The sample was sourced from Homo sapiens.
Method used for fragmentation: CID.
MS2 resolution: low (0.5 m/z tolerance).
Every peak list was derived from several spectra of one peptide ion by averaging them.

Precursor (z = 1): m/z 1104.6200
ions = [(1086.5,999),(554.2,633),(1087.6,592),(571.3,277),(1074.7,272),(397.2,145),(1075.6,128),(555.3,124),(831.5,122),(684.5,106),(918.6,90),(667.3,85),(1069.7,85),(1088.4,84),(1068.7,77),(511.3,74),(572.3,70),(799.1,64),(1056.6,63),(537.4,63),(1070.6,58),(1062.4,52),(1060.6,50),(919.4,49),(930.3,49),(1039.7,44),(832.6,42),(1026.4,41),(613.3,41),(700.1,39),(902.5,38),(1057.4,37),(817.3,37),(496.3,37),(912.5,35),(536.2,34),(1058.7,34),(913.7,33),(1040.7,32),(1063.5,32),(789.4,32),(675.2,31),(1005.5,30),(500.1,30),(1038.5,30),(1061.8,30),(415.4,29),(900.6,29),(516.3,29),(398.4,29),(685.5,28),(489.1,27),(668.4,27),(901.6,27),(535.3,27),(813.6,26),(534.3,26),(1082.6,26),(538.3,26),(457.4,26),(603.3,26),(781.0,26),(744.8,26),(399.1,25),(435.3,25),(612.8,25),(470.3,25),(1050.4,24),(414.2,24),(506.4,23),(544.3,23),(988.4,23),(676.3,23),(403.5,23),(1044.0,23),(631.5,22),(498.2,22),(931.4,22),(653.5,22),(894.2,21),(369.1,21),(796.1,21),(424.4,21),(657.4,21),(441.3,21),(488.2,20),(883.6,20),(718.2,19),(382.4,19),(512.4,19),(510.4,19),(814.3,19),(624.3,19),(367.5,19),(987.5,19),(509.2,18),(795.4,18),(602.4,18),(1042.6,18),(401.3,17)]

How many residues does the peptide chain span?
Residues: 9.

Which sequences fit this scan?
* VSSFLPWIR (confidence 0.99)

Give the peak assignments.
ion	m/z
y4	571.3
y5	684.5
y6	831.5
y7	918.6
y4-NH3	554.2
precursor-H2O	1086.5
y4-NH3 iso1	555.3
y4 iso1	572.3
y5 iso1	685.5
y6 iso1	832.6
y7 iso1	919.4

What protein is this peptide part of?
Cathepsin G (CTSG, P08311), residues 231 to 239.

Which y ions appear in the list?
y4, y5, y6 and y7.